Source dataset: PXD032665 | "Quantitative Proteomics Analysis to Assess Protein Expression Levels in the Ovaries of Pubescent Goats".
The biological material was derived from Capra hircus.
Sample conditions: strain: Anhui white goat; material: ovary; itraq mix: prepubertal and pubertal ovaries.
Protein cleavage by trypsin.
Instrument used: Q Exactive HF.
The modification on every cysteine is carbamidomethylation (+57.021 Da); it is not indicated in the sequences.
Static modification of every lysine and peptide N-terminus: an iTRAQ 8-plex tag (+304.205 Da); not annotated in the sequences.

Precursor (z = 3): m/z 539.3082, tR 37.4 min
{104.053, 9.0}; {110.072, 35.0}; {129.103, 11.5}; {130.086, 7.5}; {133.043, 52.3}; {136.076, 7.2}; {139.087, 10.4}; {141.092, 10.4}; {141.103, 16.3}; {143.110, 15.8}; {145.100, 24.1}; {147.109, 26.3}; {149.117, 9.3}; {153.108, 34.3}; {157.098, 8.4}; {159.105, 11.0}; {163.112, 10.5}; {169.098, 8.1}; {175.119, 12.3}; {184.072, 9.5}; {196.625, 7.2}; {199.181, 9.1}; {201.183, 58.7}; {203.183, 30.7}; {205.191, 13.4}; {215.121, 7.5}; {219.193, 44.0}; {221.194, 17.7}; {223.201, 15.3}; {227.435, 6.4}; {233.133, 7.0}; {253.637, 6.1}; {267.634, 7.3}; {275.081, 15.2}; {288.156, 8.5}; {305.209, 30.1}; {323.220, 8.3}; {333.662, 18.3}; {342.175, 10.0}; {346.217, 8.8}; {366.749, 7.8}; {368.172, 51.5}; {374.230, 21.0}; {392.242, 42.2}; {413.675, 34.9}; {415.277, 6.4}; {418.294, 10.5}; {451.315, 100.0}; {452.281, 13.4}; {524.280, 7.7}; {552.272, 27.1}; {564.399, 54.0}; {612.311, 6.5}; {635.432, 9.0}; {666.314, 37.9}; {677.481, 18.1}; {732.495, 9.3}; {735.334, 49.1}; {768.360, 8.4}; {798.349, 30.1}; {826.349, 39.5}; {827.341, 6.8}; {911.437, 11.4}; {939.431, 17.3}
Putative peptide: SCNCLLLK
Confidence: confident, 99%
Modifications: only the fixed ones
Error: -1.2 ppm
Intensity explained: 37%
Backbone bonds with an ion: 7 of 7
Observed mass: 1614.903 Da
Order not shown by the fragments: none
Peak labels:
ion	m/z
y1 +K	451.315
y2 +L	564.399
y3 +L	677.481
b1 +S	392.242
b2 +C	552.272
b3 +N	666.314
b4 +C	826.349
b5 +L	939.431
a2	524.280
a4	798.349
a5	911.437
Imm-C(cam)	133.043
tag ion	305.209